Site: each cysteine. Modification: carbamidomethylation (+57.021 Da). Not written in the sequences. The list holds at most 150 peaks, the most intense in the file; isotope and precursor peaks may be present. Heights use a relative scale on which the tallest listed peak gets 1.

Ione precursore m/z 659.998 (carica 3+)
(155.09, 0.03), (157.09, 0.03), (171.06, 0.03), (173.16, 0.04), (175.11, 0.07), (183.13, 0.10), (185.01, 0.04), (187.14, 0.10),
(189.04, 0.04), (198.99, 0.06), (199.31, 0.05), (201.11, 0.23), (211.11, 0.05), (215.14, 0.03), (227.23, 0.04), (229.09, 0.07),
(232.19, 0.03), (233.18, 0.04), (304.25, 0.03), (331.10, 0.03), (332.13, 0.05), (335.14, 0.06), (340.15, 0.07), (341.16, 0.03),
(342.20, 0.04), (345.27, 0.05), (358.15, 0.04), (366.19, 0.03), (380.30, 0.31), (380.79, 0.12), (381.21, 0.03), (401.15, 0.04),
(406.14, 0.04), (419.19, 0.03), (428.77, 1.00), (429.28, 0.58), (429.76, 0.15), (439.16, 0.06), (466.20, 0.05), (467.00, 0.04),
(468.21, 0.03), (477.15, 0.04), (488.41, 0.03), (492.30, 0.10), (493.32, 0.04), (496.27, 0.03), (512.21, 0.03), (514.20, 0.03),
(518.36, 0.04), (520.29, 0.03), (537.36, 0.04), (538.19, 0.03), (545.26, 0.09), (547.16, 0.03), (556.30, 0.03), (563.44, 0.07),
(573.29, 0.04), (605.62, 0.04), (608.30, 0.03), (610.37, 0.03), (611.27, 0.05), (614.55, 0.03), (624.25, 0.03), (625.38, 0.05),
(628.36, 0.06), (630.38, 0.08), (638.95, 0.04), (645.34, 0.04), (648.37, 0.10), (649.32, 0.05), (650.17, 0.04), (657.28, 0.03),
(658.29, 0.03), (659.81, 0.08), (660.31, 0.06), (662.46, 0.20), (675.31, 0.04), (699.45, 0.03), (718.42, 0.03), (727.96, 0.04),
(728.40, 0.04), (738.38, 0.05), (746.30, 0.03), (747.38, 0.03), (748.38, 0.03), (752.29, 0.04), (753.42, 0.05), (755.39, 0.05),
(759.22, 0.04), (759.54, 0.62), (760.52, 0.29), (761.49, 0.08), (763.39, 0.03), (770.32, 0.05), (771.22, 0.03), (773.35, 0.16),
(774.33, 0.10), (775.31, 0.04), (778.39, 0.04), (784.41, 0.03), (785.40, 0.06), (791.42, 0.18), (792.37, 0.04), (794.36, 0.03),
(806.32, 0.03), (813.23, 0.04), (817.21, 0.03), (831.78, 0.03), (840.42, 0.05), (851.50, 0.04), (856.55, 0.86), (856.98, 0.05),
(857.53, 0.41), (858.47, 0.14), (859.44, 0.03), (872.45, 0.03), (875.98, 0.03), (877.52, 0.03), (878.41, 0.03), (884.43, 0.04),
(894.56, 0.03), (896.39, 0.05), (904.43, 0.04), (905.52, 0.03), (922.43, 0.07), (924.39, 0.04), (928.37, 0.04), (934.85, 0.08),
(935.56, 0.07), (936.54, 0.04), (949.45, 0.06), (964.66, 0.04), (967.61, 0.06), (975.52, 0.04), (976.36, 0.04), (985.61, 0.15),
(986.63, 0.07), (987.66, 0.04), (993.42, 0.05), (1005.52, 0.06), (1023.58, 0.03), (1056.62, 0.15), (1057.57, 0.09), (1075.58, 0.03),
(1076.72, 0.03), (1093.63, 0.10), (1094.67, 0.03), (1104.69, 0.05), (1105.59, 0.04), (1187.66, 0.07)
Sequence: EVEVGNYMAEPPGIFIGR
Reliability: confident
Modified residues: none
Elemental formula: C89H136N22O27S
Calculated monoisotopic mass: 1976.9666 Da
Matched intensity: 42%
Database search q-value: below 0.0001
Organism: Nitrosopumilus maritimus
Identified fragments: y1 175.11 | a2 201.11 | y2 232.19 | y3 345.27 | b3 358.15 | y7²⁺ 380.30 | y8²⁺ 428.77 | y4 492.30 | b5 514.20 | b6 628.36 | y6 662.46 | y7 759.54 | y7 13C 760.52 | b7-H2O 773.35 | b7 791.42 | b7 13C 792.37 | y8 856.55 | b8 922.43 | y9 985.61 | y9 13C 986.63 | b9 993.42 | y10 1056.62 | y10 13C 1057.57 | y11 1187.66

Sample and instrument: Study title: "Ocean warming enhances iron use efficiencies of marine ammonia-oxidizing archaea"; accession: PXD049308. Taxonomy: Nitrosopumilus maritimus SCM1. Sample conditions: strain: SCM1; material: whole cells; medium: trace metal clean medium with 1 mM ammonia. The proteins underwent trypsin digestion. Spectra were acquired on Orbitrap Fusion. The fragment scans are low resolution (about ±0.5 m/z).